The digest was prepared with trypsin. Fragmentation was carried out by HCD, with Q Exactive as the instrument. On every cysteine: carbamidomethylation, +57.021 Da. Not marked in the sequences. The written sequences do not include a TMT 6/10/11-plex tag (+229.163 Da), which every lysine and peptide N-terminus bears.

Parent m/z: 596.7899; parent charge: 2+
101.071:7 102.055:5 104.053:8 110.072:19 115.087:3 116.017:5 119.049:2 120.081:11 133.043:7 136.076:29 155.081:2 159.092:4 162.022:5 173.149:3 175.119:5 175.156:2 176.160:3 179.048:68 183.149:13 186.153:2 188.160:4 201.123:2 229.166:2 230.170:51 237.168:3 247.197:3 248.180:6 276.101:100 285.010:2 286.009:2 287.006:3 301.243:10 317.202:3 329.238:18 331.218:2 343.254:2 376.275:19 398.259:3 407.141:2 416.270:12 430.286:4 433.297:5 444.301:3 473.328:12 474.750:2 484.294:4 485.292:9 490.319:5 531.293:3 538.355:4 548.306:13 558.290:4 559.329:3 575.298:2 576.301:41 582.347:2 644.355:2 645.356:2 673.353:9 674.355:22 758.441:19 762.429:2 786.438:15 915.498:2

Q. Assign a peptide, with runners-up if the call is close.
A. VSCPIMPC (confident, 99%)

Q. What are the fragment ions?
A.
104.05  Imm-M
133.04  Imm-C(cam)
179.05  y1
230.17  whole tag
276.10  y2
301.24  a1
329.24  b1
398.26  b2-H2O
407.14  y3
416.27  b2
548.31  a3
558.29  b3-H2O
576.30  b3
645.36  a4
673.35  b4
758.44  a5
786.44  b5

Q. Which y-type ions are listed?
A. y1, y2 and y3.